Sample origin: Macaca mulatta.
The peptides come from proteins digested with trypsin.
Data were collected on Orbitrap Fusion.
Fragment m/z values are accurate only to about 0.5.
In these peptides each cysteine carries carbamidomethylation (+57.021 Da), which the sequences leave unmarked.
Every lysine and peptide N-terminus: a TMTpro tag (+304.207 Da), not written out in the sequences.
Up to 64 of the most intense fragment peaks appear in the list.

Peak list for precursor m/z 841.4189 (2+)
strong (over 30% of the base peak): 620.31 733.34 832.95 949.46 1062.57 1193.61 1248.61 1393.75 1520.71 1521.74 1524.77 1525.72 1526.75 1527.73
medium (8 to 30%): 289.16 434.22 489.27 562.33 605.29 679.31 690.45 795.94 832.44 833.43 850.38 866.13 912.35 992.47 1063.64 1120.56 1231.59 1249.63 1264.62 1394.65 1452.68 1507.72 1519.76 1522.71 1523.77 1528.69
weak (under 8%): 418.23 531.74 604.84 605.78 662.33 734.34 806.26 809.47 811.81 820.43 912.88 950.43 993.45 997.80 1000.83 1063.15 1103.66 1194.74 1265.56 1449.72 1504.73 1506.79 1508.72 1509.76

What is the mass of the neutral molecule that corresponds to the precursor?
1680.823 Da, where the mass equals 2 times (m/z − 1.00728).

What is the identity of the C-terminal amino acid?
R, arginine.

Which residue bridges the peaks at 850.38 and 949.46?
Here the gap is 99.08, a match for valine (V) with its residue mass of 99.07.

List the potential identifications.
EQQCVIMAENR
Probability: 99%
Alternatives: none found

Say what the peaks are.
1062.57: b6+
1393.75: b9+
1248.61: y10+
1193.61: b7+
620.31: y5+
733.34: y6+
949.46: b5+
832.44: y7+ or b4-H2O+
434.22: b1+
992.47: y8+
1264.62: b8+
1249.63: y10+ isotope
1120.56: y9+
1507.72: b10+
690.45: b3+
1394.65: b9+ isotope
489.27: y4+
850.38: b4+
289.16: y2+
1231.59: y10-NH3+
562.33: b2+
418.23: y3+
950.43: b5+ isotope
734.34: y6+ isotope
1265.56: b8+ isotope
993.45: y8+ isotope
662.33: a3+
1194.74: b7+ isotope
1508.72: b10+ isotope

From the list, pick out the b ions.
b1, b2, b3, b4, b5, b6, b7, b8, b9 and b10.

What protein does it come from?
Plasminogen (PLG, P12545), residues 70 to 80.

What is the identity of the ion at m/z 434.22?
Peak m/z 434.22 -> b1+: the first residue (E), charge 1+.